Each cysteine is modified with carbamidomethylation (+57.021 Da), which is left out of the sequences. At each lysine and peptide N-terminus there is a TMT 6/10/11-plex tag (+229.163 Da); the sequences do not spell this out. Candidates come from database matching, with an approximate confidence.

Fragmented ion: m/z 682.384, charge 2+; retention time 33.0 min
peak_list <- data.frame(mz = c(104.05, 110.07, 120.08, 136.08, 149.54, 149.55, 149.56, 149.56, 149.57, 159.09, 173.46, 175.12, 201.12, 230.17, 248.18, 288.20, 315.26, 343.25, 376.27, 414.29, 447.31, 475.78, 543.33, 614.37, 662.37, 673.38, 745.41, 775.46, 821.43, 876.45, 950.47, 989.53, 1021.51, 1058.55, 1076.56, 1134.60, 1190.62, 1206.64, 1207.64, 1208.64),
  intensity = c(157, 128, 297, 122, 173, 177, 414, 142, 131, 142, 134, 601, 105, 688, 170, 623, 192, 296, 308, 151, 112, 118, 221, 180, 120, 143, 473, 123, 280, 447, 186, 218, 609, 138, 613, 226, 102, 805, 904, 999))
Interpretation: LAEAMMLSLR
Estimated probability: 99%
Other contenders: none found
Mods: only the fixed ones; Molecular formula: C56[13C]4H107N14[15N]O16S2; Calculated monoisotopic mass: 1362.7566 Da; Explained intensity: 52%; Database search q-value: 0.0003; Protein: Importin N-terminal domain-containing protein (CTHT_0011710, G0S0Y8); Residues whose order the peaks leave open: none
Assignments: 230.17 (tag ion); 288.20 (y2); 1076.56 (b8); 1021.51 (y9); 175.12 (y1); 745.41 (b5); 876.45 (b6); 343.25 (b1); 821.43 (y7); 543.33 (b3); 989.53 (b7); 315.26 (a1); 950.47 (y8); 614.37 (b4); 104.05 (imm(M)); 414.29 (b2); 673.38 (precursor-H2O^2); 1058.55 (b8-H2O); 201.12 (int(LS))

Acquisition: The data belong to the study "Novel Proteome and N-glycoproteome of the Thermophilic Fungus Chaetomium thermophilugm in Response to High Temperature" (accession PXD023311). Sample: Thermochaetoides thermophila. Sample details: strain: CGMCC 3.17990; material: mycelium; medium: CCM medium; time: 3 days growth; temperature: 30, 50 and 55 °C mixed in one TMT set; fraction: 7. Proteolysis was carried out with trypsin. Acquired on Q Exactive Plus with HCD.